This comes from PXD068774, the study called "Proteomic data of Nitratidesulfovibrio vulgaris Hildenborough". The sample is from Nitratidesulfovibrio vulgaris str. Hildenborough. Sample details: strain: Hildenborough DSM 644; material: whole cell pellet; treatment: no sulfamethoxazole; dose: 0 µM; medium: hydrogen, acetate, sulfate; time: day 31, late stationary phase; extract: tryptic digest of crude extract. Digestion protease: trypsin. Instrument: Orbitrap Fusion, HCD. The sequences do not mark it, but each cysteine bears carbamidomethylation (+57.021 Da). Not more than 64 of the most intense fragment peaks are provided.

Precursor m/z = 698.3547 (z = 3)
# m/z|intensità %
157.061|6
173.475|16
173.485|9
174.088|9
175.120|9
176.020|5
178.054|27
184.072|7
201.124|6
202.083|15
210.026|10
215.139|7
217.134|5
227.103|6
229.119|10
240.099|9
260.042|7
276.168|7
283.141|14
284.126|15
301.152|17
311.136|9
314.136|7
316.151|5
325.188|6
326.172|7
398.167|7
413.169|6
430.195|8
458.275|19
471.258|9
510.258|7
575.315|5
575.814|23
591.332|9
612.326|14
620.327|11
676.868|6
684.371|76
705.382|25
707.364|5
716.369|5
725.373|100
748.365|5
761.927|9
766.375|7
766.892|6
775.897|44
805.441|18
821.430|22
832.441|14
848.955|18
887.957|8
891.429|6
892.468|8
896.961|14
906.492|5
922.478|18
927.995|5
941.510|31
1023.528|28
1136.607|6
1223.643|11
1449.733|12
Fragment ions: 725.373 y13(2+), 684.371 y6, 775.897 y14(2+), 1023.528 y9, 821.430 y7, 458.275 y4, 922.478 y8, 301.152 b3, 284.126 b3-NH3, 202.083 b2, 896.961 y16(2+), 612.326 y11(2+), 283.141 b3-H2O, 832.441 y15(2+), 1449.733 y13, 1223.643 y11, 229.119 int. VE, 174.088 a2, 175.120 y1, 887.957 y16-H2O(2+), 430.195 b4, 510.258 int. PEPVS, 215.139 int. LT, 326.172 int. EPV, 314.136 int. PES, 184.072 b2-H2O, 413.169 b4-NH3, 201.124 int. SI, 1136.607 y10, 766.892 y14-H2O(2+), 227.103 int. PE, 716.369 y13-H2O(2+), 316.151 int. SVE
Best candidate: NSVELTPESITTHPEPVSR
Match probability: 0.99
Other candidates: none close
PTMs: none; Elemental formula: C89H145N25O33; Calculated monoisotopic mass: 2092.0437 Da; Error: -0.7 ppm; Matched intensity: 63%; Species: Nitratidesulfovibrio vulgaris; Observed mass: 2092.042 Da